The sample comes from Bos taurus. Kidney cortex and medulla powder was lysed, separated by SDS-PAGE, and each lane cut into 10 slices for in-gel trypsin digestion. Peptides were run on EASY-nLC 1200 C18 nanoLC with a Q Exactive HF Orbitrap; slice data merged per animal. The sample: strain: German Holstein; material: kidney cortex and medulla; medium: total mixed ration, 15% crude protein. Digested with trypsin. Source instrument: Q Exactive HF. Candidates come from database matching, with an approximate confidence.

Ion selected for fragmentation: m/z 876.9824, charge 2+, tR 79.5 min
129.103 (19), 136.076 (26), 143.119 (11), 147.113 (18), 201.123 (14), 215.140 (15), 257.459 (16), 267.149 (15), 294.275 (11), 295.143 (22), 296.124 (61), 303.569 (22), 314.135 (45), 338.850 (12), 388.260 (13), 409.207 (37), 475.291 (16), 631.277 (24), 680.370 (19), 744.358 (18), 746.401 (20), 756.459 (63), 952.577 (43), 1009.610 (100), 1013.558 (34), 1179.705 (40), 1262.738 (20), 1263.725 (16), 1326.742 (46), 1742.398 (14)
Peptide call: DPTIM(+15.99)GIGPVPAISGALK (0.99)
Modifications: oxidation on M5; Molecular formula: C78H133N19O24S; Monoisotopic mass: 1751.9492 Da; Intensity explained: 69%; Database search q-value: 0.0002; Protein's organism: Bos taurus; Neutral mass: 1751.950 Da; Peptide ends: one end was not made by the enzyme
Ions assigned:
129.10 y1-H2O
147.11 y1
201.12 int. IS
215.14 int. TI
296.12 b3-H2O
314.14 b3
388.26 y4
409.21 b4-H2O
475.29 y5
631.28 b6
744.36 b7
756.46 y8
952.58 y10
1009.61 y11
1179.71 y13
1326.74 y14